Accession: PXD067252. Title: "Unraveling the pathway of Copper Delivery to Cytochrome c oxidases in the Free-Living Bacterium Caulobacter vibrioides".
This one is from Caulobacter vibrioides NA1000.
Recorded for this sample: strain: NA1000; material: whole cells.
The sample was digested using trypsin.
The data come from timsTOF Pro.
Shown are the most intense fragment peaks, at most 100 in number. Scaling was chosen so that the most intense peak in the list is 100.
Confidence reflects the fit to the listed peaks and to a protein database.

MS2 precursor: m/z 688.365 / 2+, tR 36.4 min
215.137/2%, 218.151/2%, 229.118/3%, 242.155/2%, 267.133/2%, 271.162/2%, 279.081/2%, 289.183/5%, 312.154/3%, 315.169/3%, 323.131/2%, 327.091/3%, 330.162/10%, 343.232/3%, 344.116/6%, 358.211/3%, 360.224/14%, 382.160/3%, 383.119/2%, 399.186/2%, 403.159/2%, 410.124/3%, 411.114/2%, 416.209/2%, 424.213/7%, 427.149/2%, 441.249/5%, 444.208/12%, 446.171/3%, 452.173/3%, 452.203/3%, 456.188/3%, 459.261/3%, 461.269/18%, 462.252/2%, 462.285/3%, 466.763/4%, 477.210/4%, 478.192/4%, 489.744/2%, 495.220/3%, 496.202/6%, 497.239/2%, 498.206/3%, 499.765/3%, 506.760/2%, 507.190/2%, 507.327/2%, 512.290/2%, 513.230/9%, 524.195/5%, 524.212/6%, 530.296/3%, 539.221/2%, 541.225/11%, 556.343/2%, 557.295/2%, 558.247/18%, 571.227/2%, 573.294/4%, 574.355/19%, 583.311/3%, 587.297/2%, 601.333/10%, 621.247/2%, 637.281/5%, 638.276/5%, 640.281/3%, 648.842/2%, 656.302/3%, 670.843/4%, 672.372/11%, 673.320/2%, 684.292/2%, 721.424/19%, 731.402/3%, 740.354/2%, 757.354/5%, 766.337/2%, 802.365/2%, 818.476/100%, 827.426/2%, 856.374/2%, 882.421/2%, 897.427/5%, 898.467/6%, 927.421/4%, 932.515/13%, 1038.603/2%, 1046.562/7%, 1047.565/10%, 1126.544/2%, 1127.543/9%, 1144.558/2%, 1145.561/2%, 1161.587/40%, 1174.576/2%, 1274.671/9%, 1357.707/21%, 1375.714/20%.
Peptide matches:
* TLDNNPFLTAAAK [99%]
Calculated monoisotopic mass: 1374.7143 Da | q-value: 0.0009 | Species: Caulobacter vibrioides | Precursor neutral mass: 1374.715 Da | Specificity: one end was not made by the enzyme
Interpreted peaks:
m/z 818.476: y8
m/z 1161.587: y11
m/z 1375.714: p
m/z 574.355: y6
m/z 721.424: y7
m/z 461.269: y5
m/z 558.247: b5
m/z 360.224: y4
m/z 932.515: y9
m/z 444.208: b4
m/z 541.225: b5-NH3
m/z 330.162: b3
m/z 601.333: internal-PFLTAA
m/z 1274.671: y12
m/z 1046.562: y10
m/z 344.116: internal-DNN
m/z 638.276: b6-NH3
m/z 289.183: y3
m/z 466.763: y9++
m/z 312.154: b3-H2O
m/z 229.118: internal-LD
m/z 530.296: internal-PFLTA
m/z 358.211: internal-PFL
m/z 459.261: internal-PFLT
m/z 1145.561: y11-NH3 iso1
m/z 215.137: b2
m/z 218.151: y2
m/z 802.365: b7
m/z 1144.558: y11-NH3
m/z 556.343: y6-H2O